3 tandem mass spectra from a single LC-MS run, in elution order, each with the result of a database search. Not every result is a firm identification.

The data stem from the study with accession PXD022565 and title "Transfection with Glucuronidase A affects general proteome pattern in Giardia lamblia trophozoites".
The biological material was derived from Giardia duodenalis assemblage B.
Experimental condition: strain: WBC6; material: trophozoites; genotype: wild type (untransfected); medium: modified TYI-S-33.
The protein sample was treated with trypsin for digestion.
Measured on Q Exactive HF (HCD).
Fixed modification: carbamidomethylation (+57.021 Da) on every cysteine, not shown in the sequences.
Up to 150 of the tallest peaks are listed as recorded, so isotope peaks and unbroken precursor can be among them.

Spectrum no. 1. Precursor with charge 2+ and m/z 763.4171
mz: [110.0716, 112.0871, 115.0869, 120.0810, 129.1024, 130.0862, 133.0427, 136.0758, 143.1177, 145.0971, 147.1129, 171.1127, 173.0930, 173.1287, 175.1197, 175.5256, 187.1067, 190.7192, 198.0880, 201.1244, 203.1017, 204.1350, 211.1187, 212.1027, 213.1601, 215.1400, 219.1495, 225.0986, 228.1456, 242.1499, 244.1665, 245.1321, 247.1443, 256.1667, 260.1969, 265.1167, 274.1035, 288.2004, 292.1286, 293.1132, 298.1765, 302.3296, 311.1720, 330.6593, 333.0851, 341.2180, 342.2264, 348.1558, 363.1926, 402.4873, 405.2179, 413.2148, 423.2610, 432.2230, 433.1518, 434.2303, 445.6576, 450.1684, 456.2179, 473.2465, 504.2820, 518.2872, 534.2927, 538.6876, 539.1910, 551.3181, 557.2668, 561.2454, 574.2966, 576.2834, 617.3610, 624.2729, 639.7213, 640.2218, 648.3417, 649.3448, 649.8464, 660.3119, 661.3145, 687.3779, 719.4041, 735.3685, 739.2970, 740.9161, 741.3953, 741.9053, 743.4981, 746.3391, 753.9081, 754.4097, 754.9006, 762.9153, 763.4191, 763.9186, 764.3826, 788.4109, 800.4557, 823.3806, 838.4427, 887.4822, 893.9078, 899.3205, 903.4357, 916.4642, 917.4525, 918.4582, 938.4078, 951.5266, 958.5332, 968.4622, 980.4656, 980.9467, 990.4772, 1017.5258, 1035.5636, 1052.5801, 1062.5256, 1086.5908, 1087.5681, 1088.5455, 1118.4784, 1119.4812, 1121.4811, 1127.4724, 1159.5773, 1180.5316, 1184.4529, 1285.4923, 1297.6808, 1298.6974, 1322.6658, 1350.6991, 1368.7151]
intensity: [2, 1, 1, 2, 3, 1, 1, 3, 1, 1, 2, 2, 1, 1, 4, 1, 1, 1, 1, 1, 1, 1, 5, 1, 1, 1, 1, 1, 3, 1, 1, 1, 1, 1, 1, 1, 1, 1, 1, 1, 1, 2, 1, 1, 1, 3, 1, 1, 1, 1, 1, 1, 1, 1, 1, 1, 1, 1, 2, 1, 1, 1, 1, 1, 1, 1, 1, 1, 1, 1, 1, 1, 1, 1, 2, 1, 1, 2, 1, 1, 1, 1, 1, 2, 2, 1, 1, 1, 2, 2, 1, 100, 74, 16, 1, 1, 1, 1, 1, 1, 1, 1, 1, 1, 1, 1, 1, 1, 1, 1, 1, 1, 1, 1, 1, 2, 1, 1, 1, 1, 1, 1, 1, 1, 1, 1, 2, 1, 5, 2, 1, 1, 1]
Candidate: ARPNGAASLLTPSGGR via the M+1 peak
Probability correct: 0.99
Share of listed intensity explained: 71%
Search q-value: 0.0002
Order not fixed by the main ion series: A1-R2, P3-N4, G5-A6, P12-G15
Marked peaks: R-NH3 immonium (112.0871), y1 (175.1197), b2-NH3 (211.1187), b2 (228.1456), b8++ (363.1926), y5-NH3 (456.2179), y5 (473.2465), b11-NH3++ (518.2872), y6-NH3 (557.2668), y6 (574.2966), y7 (687.3779), parent-H2O++ (753.9081), parent-NH3++ (754.4097), parent++ (762.9153), parent++ iso1 (763.4191), parent++ iso2 (763.9186), y8 (800.4557), b9 (838.4427), y9 (887.4822), b10 (951.5266), y10 (958.5332), b11-NH3 (1035.5636), b11 (1052.5801), y12 (1086.5908), y14 (1297.6808), b15 (1350.6991)

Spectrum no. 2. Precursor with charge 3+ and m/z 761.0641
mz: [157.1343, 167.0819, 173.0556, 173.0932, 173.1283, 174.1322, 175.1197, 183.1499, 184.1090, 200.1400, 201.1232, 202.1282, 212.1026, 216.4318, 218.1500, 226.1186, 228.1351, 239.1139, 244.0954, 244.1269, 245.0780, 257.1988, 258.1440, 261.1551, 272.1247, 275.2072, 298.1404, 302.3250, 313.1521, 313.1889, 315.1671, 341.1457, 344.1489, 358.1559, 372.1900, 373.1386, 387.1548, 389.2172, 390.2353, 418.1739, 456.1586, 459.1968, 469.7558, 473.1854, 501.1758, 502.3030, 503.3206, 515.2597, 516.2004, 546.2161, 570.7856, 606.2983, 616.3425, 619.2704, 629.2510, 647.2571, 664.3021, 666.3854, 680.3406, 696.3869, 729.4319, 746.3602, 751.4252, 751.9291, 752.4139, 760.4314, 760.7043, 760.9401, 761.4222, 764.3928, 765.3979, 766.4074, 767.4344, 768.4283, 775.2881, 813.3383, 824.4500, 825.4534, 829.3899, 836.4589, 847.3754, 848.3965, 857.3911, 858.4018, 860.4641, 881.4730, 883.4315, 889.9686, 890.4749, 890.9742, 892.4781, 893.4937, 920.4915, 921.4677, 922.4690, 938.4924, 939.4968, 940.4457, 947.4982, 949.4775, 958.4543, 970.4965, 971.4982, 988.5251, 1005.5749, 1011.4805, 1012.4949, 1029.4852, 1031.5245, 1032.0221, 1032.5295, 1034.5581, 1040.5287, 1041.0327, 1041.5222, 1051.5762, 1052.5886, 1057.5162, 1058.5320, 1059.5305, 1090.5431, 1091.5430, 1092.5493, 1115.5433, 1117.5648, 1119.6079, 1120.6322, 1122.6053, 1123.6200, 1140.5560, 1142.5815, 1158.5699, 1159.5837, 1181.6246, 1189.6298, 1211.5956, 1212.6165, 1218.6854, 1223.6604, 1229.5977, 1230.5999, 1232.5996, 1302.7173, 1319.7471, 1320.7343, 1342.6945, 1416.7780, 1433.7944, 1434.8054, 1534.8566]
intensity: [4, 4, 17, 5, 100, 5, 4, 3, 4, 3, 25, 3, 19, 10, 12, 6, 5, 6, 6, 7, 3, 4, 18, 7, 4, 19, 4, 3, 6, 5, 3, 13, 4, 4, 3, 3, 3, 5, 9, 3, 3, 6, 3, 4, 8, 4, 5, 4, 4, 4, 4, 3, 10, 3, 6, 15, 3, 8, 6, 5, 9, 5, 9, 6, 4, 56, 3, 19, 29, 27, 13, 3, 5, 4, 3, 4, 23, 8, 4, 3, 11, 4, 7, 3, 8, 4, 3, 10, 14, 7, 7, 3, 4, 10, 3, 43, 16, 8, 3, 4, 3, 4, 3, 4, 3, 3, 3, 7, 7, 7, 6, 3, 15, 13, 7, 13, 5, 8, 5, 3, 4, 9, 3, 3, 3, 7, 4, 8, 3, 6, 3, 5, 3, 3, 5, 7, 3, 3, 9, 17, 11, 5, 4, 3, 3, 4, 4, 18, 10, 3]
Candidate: SIGMGYHTPITAINGTYIDKK via the M+1 peak
Probability correct: 0.99
Share of listed intensity explained: 46%
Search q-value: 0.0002
Order not fixed by the main ion series: S1-I2, M4-Y6, P9-I10
Marked peaks: TA internal (173.0932), a2 (173.1283), a2 iso1 (174.1322), IN-CO internal (200.1400), b2 (201.1232), b2 iso1 (202.1282), IN internal (228.1351), HT internal (239.1139), DK internal (244.1269), y2-H2O (257.1988), b3 (258.1440), y2 (275.2072), y3 (390.2353), GYHT internal (459.1968), y8++ (469.7558), y4 (503.3206), b11-H2O++ (570.7856), b12-H2O++ (606.2983), y5 (666.3854), y6 (767.4344), y7 (824.4500), y7 iso1 (825.4534), y15++ (836.4589), b8 (847.3754), y8-H2O (920.4915), y8-NH3 (921.4677), y8-NH3 iso1 (922.4690), y8 (938.4924), y8 iso1 (939.4968), y19-H2O++ (1031.5245), y19-H2O++ iso1 (1032.0221), y19-H2O++ iso2 (1032.5295), y9-NH3 (1034.5581), y19++ (1040.5287), y19++ iso1 (1041.0327), y9 (1051.5762), y9 iso1 (1052.5886), b10 (1057.5162), y10 (1122.6053), b11-H2O (1140.5560), b11 (1158.5699), b12-H2O (1211.5956), y11 (1223.6604), b12 (1229.5977), b12 iso1 (1230.5999), b13 (1342.6945), y13-NH3 (1416.7780), y13 (1433.7944), y13 iso1 (1434.8054), y14 (1534.8566)

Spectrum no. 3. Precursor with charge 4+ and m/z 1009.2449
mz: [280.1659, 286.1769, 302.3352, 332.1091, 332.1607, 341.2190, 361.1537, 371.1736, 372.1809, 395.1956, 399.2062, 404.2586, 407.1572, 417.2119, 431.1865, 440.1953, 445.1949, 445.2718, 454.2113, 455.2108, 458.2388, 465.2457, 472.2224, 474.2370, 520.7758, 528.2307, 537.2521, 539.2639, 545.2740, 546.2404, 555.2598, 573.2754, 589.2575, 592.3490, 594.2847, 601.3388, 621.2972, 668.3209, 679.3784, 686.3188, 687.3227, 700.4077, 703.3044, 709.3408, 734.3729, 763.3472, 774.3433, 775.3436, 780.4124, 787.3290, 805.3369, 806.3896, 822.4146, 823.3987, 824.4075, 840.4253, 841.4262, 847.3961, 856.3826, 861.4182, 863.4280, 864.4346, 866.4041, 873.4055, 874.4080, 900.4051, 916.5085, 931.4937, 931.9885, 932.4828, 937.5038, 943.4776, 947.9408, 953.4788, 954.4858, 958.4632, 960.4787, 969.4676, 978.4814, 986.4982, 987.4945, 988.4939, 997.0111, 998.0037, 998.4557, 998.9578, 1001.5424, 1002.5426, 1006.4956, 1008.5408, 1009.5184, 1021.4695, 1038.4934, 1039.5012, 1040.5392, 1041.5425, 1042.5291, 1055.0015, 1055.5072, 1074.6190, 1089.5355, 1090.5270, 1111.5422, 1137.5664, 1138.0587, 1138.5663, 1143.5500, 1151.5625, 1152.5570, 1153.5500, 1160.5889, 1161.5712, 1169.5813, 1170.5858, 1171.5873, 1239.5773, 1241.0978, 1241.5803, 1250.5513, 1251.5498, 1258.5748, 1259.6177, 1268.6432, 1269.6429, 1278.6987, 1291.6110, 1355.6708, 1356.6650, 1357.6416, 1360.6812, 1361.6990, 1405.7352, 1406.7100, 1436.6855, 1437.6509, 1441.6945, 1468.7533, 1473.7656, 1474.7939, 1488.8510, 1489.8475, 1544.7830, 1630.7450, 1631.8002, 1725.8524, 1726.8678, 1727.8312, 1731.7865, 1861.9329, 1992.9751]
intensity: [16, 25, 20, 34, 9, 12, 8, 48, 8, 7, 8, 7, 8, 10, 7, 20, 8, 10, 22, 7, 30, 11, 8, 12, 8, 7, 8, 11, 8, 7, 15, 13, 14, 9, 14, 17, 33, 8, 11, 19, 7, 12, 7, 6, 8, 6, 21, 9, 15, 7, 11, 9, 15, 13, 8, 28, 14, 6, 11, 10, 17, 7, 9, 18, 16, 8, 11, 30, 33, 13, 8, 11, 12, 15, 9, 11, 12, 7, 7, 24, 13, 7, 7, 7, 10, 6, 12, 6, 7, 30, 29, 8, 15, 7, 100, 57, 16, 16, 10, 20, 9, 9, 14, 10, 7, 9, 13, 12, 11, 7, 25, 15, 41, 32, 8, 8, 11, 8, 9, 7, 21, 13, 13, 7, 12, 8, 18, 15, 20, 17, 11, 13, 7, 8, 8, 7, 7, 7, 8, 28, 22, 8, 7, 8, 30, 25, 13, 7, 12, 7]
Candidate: LMSAASQPDEASHGTEYDVAVLQSALTVADDIINDKTR via the M+2 peak
Probability correct: 0.60
Marked peaks: b3 (332.1607), y3 (404.2586), b5 (474.2370), y9++ (545.2740), y9 (1089.5355), y10-NH3 (1143.5500), y10 (1160.5889), y12 (1360.6812), b28++ (1436.6855), y13 (1473.7656), y14 (1544.7830), y32-NH3++ (1727.8312)